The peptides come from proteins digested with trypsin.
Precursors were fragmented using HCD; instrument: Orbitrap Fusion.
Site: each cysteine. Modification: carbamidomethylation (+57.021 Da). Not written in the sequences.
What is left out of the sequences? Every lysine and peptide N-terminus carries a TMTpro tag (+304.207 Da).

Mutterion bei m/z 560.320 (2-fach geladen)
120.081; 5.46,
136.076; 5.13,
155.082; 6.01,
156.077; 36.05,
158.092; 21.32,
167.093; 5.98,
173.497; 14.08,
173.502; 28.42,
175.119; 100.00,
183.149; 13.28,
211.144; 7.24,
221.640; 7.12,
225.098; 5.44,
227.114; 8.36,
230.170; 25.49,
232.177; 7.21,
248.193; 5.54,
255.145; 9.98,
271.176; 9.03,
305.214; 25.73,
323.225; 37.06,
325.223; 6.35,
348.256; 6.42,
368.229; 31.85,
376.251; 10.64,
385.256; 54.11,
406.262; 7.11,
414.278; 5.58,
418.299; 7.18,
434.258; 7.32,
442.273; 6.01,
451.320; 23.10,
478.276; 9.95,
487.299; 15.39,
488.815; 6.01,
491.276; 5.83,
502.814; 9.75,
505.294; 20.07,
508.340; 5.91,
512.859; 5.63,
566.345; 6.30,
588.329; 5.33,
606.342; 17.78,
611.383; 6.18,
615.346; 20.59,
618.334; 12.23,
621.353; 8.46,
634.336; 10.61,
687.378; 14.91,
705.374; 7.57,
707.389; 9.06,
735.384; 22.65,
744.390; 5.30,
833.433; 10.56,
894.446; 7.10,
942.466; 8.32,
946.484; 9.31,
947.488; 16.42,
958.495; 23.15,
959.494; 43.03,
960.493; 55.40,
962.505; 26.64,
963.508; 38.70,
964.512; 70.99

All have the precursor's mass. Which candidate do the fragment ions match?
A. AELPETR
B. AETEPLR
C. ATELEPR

B (AETEPLR). Compare the matched b and y ions: 5 for A, 8 for B and 4 for C.

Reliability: 0.95
Fragment matches:
158.092 y1-17
175.119 y1
271.176 y2-17
305.214 tag ion
348.256 a1
368.229 y3-17
376.251 b1
385.256 y3
505.294 b2
588.329 b3-18
606.342 b3
615.346 y5
707.389 a4
735.384 b4
744.390 y6